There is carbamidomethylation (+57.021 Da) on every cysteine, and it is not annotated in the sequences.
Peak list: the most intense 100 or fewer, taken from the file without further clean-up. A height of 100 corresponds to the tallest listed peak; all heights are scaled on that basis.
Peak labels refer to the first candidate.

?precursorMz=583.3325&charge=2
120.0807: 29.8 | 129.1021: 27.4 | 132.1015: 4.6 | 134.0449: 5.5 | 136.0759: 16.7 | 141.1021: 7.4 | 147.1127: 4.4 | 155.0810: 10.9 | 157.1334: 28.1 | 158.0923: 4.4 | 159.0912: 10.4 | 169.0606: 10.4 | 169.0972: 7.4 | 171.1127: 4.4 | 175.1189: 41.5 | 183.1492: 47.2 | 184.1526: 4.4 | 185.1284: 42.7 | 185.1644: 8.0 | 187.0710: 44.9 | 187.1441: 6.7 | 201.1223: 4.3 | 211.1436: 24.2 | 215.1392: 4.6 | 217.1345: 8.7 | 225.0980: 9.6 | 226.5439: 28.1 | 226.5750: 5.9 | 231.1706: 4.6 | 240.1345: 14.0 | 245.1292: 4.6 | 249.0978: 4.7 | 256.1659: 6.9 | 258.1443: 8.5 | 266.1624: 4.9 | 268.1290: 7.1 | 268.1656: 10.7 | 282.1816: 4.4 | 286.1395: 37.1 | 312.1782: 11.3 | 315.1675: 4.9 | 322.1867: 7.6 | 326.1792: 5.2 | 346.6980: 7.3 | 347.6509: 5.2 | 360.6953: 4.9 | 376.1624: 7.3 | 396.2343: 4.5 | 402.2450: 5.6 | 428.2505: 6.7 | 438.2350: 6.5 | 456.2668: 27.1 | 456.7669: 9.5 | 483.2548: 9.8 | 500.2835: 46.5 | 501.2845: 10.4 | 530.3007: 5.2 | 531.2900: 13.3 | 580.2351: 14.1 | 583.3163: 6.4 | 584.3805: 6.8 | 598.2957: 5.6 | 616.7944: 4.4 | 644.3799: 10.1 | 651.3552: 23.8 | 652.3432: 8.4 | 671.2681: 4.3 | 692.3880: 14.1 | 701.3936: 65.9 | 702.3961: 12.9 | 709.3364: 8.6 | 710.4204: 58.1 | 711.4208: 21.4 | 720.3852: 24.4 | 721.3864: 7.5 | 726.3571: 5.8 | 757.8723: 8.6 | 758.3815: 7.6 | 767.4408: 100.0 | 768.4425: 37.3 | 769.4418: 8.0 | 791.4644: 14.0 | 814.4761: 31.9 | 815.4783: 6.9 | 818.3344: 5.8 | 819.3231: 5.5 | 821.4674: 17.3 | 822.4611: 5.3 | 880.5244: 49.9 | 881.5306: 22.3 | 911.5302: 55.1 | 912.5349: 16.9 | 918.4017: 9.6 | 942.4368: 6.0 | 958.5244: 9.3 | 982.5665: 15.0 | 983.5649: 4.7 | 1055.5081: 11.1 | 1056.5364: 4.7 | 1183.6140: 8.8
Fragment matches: 175.1189 -> y1 +R, 500.2835 -> y4 +PID, 710.4204 -> y6 +PI, 767.4408 -> y7 +G, 880.5244 -> y8 +L, 187.0710 -> b2 +EG, 286.1395 -> b3 +V, 158.0923 -> y1-NH3, 483.2548 -> y4-NH3, 169.0606 -> b2-H2O, 268.1290 -> b3-H2O, 438.2350 -> b5-H2O, 258.1443 -> a3, 268.1656 -> int LGP, 501.2845 -> y4 M+1, 711.4208 -> y6 M+1, 768.4425 -> y7 M+1, 769.4418 -> y7 M+2, 881.5306 -> y8 M+1
Likeliest peptide: EGVLGPIPIDR (prob. 0.99)
Mods: none; Calculated monoisotopic mass: 1164.6503 Da; Source protein: Probable glycine dehydrogenase (decarboxylating) subunit 1 (gcvPA, H9UCE7); Protein's organism: Fervidobacterium pennivorans; Precursor neutral mass: 1164.650 Da; Residues the ladder does not order: E1-G2, P6-I7, P8-D10
Likely interfering peptide: ALAPLGIEINR [z=2] - 185.1284 -> b2, 256.1659 -> b3, 402.2450 -> y3, 531.2900 -> y4, 701.3936 -> y6, 814.4761 -> y7, 911.5302 -> y8, 982.5665 -> y9

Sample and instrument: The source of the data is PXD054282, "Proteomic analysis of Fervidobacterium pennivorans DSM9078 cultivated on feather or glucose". Sampled organism(s): Fervidobacterium pennivorans DSM 9078. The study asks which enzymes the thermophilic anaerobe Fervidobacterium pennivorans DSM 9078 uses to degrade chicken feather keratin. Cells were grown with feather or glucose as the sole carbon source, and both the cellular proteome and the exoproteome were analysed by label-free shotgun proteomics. Conditions of this sample: strain: DSM 9078; genome: CP003260. Proteolysis was carried out with trypsin. MS instrument: Orbitrap Exploris 480.